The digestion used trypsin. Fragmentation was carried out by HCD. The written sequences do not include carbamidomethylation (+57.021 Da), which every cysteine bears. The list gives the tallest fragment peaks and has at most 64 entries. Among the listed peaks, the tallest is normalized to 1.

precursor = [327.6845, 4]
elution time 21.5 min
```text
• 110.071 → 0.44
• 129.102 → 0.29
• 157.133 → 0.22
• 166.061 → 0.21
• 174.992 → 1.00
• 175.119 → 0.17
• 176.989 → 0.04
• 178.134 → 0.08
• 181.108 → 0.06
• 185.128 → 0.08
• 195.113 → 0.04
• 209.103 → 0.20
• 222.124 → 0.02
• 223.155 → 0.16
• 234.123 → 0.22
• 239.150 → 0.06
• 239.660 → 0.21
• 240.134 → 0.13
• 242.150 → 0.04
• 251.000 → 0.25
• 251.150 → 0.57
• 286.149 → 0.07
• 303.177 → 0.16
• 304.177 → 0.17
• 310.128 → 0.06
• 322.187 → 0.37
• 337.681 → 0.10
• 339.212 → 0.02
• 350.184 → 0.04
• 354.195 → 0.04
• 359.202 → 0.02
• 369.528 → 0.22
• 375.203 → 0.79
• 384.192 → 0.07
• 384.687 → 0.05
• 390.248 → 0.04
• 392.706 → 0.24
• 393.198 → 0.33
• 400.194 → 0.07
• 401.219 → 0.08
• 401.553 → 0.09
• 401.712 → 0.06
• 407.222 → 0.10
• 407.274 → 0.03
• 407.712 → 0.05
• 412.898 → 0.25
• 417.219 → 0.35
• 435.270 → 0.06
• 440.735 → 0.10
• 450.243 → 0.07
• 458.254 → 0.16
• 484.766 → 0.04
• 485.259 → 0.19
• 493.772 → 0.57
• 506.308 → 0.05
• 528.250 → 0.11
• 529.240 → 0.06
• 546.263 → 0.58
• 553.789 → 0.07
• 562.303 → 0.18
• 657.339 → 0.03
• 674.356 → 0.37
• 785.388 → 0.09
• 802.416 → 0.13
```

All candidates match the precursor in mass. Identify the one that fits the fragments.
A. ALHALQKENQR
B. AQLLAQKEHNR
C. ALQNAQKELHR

A, namely ALHALQKENQR.

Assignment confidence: 99%
Interpreted peaks: 110.07 (imm(H)), 157.13 (a2), 175.12 (y1), 181.11 (HA-CO internal), 185.13 (b2), 209.10 (HA internal), 223.16 (LH-CO internal), 242.15 (LQ internal), 251.15 (LH internal), 286.15 (y2-NH3), 303.18 (y2), 304.18 (b3-H2O), 322.19 (b3), 337.68 (y5^2), 375.20 (y9^3), 392.71 (y6-H2O^2), 393.20 (y6-NH3^2), 400.19 (y3-NH3), 401.71 (y6^2), 412.90 (y10^3), 417.22 (y3), 435.27 (LHAL internal), 450.24 (HALQ internal), 458.25 (y7^2), 484.77 (y8-H2O^2), 485.26 (y8-NH3^2), 493.77 (y8^2), 506.31 (b5), 528.25 (y4-H2O), 529.24 (y4-NH3), 546.26 (y4), 553.79 (y9-NH3^2), 562.30 (y9^2), 674.36 (y5), 785.39 (y6-NH3), 802.42 (y6)